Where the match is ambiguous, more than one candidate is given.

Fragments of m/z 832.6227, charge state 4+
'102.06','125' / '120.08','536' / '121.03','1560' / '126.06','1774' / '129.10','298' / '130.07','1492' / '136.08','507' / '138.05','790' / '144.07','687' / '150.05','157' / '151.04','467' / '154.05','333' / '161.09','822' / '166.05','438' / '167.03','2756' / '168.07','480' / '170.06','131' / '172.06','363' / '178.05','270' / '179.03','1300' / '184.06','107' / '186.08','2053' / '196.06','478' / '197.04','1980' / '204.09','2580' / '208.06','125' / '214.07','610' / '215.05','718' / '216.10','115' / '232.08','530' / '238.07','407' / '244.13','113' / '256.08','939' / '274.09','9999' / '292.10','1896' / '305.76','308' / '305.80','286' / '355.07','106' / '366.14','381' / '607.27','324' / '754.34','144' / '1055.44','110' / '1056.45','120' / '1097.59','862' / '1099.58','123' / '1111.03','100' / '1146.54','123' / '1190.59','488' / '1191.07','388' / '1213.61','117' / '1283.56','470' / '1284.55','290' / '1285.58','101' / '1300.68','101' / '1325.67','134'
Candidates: no peptide assigned
Observed mass: 3326.462 Da

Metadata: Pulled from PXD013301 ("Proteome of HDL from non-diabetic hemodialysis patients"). Sample from Homo sapiens. Sample details: material: HDL from plasma; clinical group: healthy control (potential kidney donor). Enzymatic digestion was performed using trypsin. MS/MS acquired on Q Exactive.